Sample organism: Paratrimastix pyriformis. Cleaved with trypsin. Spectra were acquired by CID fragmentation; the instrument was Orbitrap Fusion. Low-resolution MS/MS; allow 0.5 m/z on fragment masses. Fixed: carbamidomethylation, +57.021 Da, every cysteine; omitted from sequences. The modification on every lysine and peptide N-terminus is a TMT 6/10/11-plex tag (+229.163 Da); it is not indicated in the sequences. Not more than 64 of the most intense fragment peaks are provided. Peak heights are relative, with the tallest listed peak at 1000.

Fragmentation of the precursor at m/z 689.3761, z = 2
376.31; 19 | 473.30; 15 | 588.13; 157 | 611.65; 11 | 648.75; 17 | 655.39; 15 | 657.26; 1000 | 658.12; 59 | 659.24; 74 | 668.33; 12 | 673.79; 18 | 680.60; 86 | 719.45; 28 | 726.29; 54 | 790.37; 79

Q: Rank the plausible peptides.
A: NEDAPM(ox)VK
Chance of being right: 99%

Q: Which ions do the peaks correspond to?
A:
376.31 y_1
588.13 b_3
659.24 b_4
680.60 precursor-H2O^2
719.45 y_4
790.37 y_5